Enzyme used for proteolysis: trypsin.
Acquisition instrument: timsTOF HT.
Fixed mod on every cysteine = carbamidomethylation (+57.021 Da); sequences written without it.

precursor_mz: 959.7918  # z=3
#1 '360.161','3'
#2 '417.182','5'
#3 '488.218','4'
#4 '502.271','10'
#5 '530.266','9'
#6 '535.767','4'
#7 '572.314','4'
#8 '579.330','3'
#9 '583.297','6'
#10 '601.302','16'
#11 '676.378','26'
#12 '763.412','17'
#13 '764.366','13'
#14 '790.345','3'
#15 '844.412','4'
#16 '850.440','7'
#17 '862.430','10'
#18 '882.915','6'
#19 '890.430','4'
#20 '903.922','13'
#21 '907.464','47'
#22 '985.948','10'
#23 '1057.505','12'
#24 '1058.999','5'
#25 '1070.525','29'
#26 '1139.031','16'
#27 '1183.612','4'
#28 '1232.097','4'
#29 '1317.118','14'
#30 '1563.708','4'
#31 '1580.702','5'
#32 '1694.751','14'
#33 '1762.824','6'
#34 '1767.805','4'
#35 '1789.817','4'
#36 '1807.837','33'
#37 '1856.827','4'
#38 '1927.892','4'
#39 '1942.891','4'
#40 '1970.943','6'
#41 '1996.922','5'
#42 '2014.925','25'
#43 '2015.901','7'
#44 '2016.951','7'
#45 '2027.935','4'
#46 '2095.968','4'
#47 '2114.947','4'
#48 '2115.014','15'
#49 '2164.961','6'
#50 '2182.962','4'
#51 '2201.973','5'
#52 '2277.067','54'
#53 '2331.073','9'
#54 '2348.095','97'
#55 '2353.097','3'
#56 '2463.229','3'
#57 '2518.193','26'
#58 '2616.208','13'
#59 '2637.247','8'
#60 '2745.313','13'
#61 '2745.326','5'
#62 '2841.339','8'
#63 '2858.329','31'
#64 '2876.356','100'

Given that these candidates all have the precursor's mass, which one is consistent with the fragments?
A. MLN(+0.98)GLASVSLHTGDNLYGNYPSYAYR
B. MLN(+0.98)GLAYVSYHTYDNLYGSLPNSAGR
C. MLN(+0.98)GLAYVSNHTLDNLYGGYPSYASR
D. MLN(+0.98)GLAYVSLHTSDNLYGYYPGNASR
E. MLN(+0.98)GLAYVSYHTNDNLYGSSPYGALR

E fits best.

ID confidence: confident
Marked peaks: 2348.095 (y21) | 2277.067 (y20) | 907.464 (y9) | 1807.837 (b16) | 1070.525 (y10) | 676.378 (y6) | 2518.193 (y23) | 2014.925 (y18) | 763.412 (y7) | 601.302 (b6) | 1139.031 (y20²⁺) | 1317.118 (y24²⁺) | 1694.751 (b15) | 764.366 (b7) | 2616.208 (y24-NH3) | 1057.505 (y19²⁺) | 502.271 (a5) | 985.948 (b17²⁺) | 530.266 (b5) | 2331.073 (y21-NH3) | 850.440 (y8) | 882.915 (y16²⁺) | 583.297 (b6-H2O) | 417.182 (b4) | 2201.973 (b20) | 1580.702 (b14) | 1996.922 (y18-H2O) | 1183.612 (y11) | 2114.947 (b19) | 535.767 (y10²⁺) | 1927.892 (y17) | 890.430 (y9-NH3) | 2095.968 (y19-H2O) | 2027.935 (b18) | 1789.817 (b16-H2O) | 360.161 (b3) | 579.330 (y5)